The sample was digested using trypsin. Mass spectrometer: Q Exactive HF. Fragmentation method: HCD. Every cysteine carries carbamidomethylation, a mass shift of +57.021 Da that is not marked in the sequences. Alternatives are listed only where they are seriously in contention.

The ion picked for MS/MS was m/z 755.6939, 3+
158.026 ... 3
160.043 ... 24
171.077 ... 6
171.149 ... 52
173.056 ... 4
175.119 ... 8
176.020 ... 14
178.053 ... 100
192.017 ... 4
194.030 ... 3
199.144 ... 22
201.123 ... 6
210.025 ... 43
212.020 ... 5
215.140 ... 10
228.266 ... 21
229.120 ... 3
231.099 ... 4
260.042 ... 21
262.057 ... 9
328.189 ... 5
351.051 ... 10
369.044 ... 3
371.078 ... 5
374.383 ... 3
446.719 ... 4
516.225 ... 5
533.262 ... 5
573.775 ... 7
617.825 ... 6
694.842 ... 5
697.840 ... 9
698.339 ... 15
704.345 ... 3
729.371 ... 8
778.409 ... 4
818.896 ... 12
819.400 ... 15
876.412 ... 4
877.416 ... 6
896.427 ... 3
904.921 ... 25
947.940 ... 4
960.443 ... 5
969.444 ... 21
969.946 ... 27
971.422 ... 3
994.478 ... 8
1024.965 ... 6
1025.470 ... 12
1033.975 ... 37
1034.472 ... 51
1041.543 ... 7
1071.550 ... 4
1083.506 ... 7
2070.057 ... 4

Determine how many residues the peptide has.
19 residues in total.

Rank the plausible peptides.
VVEEGDELCFTTRPVPTCR
Chance of being right: 99%

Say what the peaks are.
171.15 a2; 175.12 y1; 199.14 b2; 328.19 b3; 516.23 y4-NH3; 617.83 y10^2; 697.84 y11^2; 729.37 y6; 818.90 y13^2; 819.40 y13^2 13C; 876.41 y14^2; 896.43 y15-NH3^2; 904.92 y15^2; 960.44 y16-H2O^2; 969.44 y16^2; 969.95 y16^2 13C; 1024.97 y17-H2O^2; 1025.47 y17-NH3^2; 1033.98 y17^2; 1034.47 y17^2 13C; 1083.51 y18^2

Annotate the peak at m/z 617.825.
That peak, m/z 617.825, is y10^2: the last 10 residues (FTTRPVPTCR), charge 2+.